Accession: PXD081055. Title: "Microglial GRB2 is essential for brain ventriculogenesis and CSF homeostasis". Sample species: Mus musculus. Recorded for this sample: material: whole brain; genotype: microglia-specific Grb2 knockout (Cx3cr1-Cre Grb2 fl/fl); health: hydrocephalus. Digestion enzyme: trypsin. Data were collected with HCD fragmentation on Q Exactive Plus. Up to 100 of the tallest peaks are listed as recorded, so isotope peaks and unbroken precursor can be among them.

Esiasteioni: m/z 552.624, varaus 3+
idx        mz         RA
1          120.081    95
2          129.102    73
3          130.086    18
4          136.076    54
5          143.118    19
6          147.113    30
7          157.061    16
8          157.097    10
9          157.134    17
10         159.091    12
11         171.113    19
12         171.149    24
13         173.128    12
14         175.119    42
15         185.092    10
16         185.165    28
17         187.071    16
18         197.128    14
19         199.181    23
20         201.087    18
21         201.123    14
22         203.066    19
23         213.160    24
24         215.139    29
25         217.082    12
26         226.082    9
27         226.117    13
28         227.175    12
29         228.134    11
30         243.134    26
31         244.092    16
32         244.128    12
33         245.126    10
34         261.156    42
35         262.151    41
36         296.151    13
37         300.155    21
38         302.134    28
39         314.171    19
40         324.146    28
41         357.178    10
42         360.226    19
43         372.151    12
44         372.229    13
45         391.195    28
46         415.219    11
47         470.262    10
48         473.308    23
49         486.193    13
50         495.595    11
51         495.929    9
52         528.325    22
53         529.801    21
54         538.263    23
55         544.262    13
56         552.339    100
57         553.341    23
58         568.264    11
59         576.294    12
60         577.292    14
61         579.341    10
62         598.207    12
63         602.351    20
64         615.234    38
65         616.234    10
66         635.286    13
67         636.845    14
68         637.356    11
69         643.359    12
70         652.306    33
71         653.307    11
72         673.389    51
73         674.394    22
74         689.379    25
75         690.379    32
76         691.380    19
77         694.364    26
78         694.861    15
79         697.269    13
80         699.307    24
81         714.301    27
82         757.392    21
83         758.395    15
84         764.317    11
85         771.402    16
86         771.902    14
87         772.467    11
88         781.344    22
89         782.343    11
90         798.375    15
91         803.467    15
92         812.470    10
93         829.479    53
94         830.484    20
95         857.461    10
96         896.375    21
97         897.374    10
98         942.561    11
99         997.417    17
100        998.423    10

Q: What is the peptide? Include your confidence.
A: NENQEVIGVAELVNK
Posterior probability: 99%

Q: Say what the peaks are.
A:
129.102 → y1-H2O
130.086 → y1-NH3
147.113 → y1
226.082 → b2-H2O
228.134 → int(GVA)
244.092 → b2
244.128 → y2-NH3
261.156 → y2
300.155 → int(VAE)
314.171 → int(AEL)
357.178 → int(QEV)
360.226 → y3
372.151 → int(ENQ)
470.262 → int(QEVI)
473.308 → y4
486.193 → b4
598.207 → b5-NH3
602.351 → y5
615.234 → b5
616.234 → b5 isotope
673.389 → y6
674.394 → y6 isotope
697.269 → b6-NH3
714.301 → b6
771.402 → y14^2
771.902 → y14^2 isotope
772.467 → y7
829.479 → y8
830.484 → y8 isotope
942.561 → y9

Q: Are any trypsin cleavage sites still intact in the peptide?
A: Count: 0.

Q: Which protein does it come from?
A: cGMP-dependent 3',5'-cyclic phosphodiesterase (Pde2a, Q922S4), residues 508 to 522 (shared; other genes: 1).

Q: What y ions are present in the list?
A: y1, y2, y3, y4, y5, y6, y7, y8, y9 and y14.